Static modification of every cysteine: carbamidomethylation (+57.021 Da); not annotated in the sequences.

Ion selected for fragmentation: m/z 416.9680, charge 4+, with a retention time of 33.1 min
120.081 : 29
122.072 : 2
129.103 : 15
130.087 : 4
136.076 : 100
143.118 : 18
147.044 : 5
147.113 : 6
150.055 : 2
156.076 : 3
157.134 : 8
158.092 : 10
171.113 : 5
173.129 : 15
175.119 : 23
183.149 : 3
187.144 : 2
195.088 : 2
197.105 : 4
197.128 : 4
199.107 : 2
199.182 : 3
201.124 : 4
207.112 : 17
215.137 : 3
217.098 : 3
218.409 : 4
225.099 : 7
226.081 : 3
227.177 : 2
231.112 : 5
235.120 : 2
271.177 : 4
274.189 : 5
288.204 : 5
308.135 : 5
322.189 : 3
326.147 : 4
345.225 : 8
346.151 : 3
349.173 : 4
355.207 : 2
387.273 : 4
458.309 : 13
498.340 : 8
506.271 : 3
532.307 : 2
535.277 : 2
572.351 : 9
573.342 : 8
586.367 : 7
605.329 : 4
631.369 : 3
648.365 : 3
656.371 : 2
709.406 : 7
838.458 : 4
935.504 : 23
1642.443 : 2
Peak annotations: 175.12 = y(1) +R | 274.19 = y(2) +V | 345.23 = y(3) +A | 458.31 = y(4) +L | 572.35 = y(5) +N | 709.41 = y(6) +H | 355.21 = y(6)(2+) | 838.46 = y(7) +E | 935.50 = y(8) +P | 506.27 = b(5) | 158.09 = y(1)-NH3 | 217.10 = b(2)-H2O | 207.11 = a(2) | 143.12 = internal-GL-CO | 171.11 = internal-GL | 187.14 = internal-LT-CO | 197.11 = internal-SH-CO | 197.13 = internal-LT-H2O | 215.14 = internal-LT | 225.10 = internal-SH | 235.12 = internal-HP | 308.14 = internal-TSH-H2O | 326.15 = internal-TSH | 136.08 = Imm-Y
Shortlist:
1) YAGLTSHPEHNLAVR [0.99]
Error: -0.1 ppm; Matched intensity: 60%; Backbone bonds with an ion: 9 of 14; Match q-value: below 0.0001; Observed mass: 1663.843 Da; Order not shown by the fragments: Y1-T5, S6-H7

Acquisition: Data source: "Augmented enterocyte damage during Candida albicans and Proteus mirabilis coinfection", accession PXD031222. The study covers Candida albicans and Proteus mirabilis HI4320. Conditions of this sample: strain: HI4320; medium: KBM cell culture medium; treatment: none (unconditioned medium); time: 5 h. Proteins were proteolysed with trypsin. The instrument in this experiment was Q Exactive HF.